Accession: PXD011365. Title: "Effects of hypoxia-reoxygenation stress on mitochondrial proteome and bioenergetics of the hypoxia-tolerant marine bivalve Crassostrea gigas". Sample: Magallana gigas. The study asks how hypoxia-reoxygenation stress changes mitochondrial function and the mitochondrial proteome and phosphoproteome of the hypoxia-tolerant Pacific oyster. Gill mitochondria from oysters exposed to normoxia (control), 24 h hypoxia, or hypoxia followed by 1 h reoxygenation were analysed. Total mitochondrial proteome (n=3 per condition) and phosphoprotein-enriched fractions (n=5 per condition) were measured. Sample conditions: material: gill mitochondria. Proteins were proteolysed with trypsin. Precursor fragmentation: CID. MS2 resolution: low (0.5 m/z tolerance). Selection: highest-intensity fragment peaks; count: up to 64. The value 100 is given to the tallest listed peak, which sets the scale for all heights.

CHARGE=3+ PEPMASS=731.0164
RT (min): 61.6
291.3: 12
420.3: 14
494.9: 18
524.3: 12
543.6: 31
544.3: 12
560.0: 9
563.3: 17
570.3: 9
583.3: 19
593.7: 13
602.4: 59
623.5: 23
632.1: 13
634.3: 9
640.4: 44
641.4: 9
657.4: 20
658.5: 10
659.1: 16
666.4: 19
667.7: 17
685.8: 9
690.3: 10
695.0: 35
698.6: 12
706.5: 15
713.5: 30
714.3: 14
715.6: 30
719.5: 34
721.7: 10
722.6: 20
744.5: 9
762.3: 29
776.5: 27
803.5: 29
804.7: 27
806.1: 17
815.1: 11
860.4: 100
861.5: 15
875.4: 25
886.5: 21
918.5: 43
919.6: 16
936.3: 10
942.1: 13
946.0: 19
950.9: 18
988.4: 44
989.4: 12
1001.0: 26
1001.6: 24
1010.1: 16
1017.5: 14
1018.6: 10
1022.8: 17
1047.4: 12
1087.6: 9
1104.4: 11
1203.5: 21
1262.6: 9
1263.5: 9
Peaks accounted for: y3 291.3; y4 420.3; y5 583.3; y6 640.4; y7 803.5; y8 860.4; y9 988.4; y9^2+ 494.9; y10 1087.6; y12^2+ 623.5; y13^2+ 659.1; y14^2+ 715.6; y16^2+ 815.1; y19^2+ 1010.1; b5 563.3; b6 634.3; b7 762.3; b8 875.4; b10 1047.4; b10^2+ 524.3; b11 1104.4; b12 1203.5; b12^2+ 602.4; b13^2+ 666.4; b14^2+ 695.0; b15^2+ 776.5; b17^2+ 886.5; b18^2+ 950.9; b18-H2O^2+ 942.1; a9 918.5; y6 13C 641.4; y8 13C 861.5; y9 13C 989.4
Peptide call: TAENFAQLATGVQGYGYEGSK [0.99]
Chemical formula: C96H143N25O34; Mass error: +2.0 ppm; Intensity explained: 61%; Bond coverage: 15 of 20; Order not shown by the fragments: T1-A2, E3-F5, G19-K21